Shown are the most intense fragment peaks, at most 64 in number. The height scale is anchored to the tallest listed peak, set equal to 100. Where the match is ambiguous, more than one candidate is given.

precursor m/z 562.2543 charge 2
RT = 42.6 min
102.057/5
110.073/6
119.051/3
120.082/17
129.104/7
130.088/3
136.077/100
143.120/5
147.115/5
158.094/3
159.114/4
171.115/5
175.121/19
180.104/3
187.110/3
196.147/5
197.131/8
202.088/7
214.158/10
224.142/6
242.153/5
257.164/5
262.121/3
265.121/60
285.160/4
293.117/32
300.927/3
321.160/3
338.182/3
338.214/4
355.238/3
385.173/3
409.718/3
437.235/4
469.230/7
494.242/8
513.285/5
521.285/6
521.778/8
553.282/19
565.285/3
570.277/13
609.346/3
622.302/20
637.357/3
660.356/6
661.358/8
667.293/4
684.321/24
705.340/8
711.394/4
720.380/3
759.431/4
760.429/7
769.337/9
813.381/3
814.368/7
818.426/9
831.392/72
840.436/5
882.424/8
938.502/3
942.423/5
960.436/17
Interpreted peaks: 175.12 is y1 +R | 338.18 is y2 +Y | 469.23 is y3 +M | 570.28 is y4 +T | 684.32 is y5 +N | 831.39 is y6 +F | 960.44 is y7 +E | 293.12 is b2 +YE | 158.09 is y1-17 | 321.16 is y2-17 | 667.29 is y5-17 | 813.38 is y6-18 | 814.37 is y6-17 | 942.42 is y7-18 | 265.12 is a2 | 262.12 is int. FN | 102.06 is imm E | 120.08 is imm F | 136.08 is imm Y
Proposed peptides:
#1 YEFNTMYR (high)
Molecular formula: C51H70N12O15S; Precursor error: +12.1 ppm; Explained intensity: 61%; Bond coverage: 7 of 7; From protein: CTP synthase (pyrG, A0AB35G1U6); Position in protein: 468-475; Organism: Leuconostoc gelidum; Observed mass: 1122.494 Da
Likely interfering peptide: QLLM[Oxidation]GAGFDR/2 at m/z 562.29, with 242.15 is b2 | 355.24 is b3 | 494.24 is y4 | 622.30 is y6 | 769.34 is y7 | 882.42 is y8

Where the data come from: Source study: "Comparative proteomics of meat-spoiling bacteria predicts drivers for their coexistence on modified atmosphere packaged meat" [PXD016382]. Sample conditions: material: bacterial cells; medium: meat simulation medium; time: exponential growth phase. Digestion: trypsin. Run on Q Exactive HF-X, fragmented with HCD.